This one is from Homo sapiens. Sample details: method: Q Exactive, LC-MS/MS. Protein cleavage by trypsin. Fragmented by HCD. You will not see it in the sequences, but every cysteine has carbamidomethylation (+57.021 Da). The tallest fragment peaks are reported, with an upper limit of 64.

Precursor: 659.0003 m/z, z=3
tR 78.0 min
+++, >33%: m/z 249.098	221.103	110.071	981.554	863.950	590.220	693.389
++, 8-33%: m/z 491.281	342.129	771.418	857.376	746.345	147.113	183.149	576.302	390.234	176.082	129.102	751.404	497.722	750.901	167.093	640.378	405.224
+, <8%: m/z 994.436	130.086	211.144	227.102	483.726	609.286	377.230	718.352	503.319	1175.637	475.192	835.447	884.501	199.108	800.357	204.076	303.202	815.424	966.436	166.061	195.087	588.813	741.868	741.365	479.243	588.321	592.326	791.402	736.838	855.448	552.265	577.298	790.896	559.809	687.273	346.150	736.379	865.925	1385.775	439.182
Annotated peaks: 147.113 (y1 +K), 303.202 (y3 +GV), 390.234 (y4 +S), 503.319 (y5 +L), 640.378 (y6 +H), 771.418 (y7 +M), 884.501 (y8 +I), 981.554 (y9 +P), 491.281 (y9^2+), 559.809 (y10^2+ +H), 1175.637 (y11 +G), 588.321 (y11^2+), 1385.775 (y13 +PI), 693.389 (y13^2+), 750.901 (y14^2+ +D), 815.424 (y15^2+ +E), 863.950 (y16^2+ +P), 576.302 (y16^3+), 249.098 (b2 +(-17.03)-QH), 346.150 (b3 +P), 475.192 (b4 +E), 590.220 (b5 +D), 687.273 (b6 +P), 800.357 (b7 +I), 857.376 (b8 +G), 994.436 (b9 +H), 497.722 (b9^2+), 736.838 (b13^2+), 129.102 (y1-H2O), 130.086 (y1-NH3), 221.103 (a2), 966.436 (a9), 167.093 (GH-CO internal), 183.149 (PI-CO internal), 195.087 (GH internal), 199.108 (PE-CO internal), 211.144 (PI internal), 227.102 (PE internal), 342.129 (PED internal), 405.224 (PIGH internal), 439.182 (PEDP internal), 479.243 (HPIM internal), 552.265 (PEDPI internal), 592.326 (PIMHL internal), 609.286 (PEDPIG internal), 110.071 (imm(H)), 751.404 (y14^2+ iso1)
Likeliest peptide: (-17.03)-QHPEDPIGHPIMHLSGVK, confident, 99%
Mods: cyclisation to pyroglutamate on the N-terminus
Molecular formula: C88H135N25O25S
Error: +0.5 ppm
Bond coverage: 15 of 17
Source protein: Aldehyde oxidase (AOX1, Q06278)
Stretches of unproven order: Q1-H2, G16-V17